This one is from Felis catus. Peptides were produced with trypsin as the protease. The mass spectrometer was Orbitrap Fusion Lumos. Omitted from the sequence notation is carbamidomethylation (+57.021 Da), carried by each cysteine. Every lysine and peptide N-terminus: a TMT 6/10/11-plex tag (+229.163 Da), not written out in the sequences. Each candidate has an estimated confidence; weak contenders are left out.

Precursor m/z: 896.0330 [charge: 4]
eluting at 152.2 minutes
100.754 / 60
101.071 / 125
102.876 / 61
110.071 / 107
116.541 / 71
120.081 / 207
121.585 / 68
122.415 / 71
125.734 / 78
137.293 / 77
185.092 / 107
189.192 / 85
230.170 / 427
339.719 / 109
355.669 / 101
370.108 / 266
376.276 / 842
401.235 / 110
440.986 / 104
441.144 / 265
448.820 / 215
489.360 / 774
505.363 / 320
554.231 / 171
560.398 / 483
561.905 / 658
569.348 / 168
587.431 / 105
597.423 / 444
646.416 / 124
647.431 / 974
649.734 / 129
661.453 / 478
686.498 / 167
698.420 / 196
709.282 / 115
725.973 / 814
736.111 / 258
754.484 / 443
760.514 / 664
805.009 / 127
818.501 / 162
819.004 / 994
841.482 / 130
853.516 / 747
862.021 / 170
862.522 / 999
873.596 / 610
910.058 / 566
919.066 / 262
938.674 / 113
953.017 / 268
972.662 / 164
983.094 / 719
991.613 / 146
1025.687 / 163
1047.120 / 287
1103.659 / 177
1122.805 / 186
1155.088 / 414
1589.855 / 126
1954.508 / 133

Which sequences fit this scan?
KVPILLAQEGESLQQLNDSSVIISALK (prob. 99%)

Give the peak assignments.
{"376.276": "y1+", "489.360": "y2+", "560.398": "y3+", "647.431": "y4+", "760.514": "y5+", "873.596": "y6+", "972.662": "y7+", "587.431": "b1+", "686.498": "b2+", "448.820": "b4++", "505.363": "b5++", "1122.805": "b6+", "561.905": "b6++", "597.423": "b7++", "661.453": "b8++", "725.973": "b9++", "754.484": "b10++", "819.004": "b11++", "862.522": "b12++", "919.066": "b13++", "983.094": "b14++", "1047.120": "b15++", "1103.659": "b16++", "853.516": "b12-H2O++", "910.058": "b13-H2O++", "101.071": "imm. Q", "230.170": "whole tag"}

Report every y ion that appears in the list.
y1, y2, y3, y4, y5, y6 and y7.

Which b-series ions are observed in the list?
b1, b2, b4, b5, b6, b7, b8, b9, b10, b11, b12, b13, b14, b15 and b16.

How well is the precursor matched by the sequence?
From the calculated m/z, 896.0338, an error of -0.9 ppm follows.

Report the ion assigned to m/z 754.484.
What appears at m/z 754.484 is b10++, namely the first 10 residues (KVPILLAQEG), charge 2+.